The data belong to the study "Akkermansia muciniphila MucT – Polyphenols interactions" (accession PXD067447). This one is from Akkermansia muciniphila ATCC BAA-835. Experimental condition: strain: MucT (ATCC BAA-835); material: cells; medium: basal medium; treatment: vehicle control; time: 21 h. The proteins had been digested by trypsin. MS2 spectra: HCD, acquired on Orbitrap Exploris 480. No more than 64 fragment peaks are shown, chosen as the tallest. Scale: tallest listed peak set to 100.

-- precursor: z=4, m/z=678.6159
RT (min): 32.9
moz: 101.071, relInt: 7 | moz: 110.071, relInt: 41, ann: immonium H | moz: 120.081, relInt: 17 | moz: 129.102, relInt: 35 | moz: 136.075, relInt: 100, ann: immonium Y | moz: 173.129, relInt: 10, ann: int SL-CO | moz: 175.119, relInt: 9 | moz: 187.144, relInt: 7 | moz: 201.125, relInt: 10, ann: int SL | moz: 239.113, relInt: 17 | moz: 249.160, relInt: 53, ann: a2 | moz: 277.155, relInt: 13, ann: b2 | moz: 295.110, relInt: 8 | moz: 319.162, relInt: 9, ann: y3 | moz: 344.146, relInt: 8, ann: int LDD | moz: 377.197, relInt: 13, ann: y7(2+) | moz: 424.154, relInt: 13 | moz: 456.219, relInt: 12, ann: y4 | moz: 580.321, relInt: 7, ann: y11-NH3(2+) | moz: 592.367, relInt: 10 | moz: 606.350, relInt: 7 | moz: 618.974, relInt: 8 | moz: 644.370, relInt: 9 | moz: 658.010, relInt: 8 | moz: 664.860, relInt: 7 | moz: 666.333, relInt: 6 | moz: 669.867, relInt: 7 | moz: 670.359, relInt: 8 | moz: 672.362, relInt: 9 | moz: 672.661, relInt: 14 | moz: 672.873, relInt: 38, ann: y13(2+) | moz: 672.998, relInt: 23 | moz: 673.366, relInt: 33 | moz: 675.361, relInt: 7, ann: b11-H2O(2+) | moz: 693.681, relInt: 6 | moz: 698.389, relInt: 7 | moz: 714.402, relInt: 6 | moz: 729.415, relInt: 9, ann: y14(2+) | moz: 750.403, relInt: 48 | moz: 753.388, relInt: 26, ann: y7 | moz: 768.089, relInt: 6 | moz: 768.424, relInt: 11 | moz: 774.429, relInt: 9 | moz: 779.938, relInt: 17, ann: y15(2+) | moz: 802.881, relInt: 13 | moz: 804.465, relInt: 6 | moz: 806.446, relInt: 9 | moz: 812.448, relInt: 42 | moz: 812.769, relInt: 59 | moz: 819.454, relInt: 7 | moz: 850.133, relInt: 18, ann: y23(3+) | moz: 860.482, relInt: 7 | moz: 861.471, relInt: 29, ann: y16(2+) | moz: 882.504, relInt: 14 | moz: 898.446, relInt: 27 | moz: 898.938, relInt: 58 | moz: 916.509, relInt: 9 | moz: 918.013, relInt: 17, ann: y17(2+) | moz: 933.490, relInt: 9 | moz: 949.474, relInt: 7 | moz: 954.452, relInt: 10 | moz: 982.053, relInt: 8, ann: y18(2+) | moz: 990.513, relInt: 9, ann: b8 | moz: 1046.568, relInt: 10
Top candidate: YLDDIEKLYTLPARAPVPSLHGKD
Probability: 99%
Other candidates: -
Calculated mass: 2710.4330 Da
Mass error: +0.5 ppm
From protein: Uncharacterized protein (Amuc_1945, B2UNP2)
Residues whose order the peaks leave open: D3-E6, P12-V17, P18-L20, G22-D24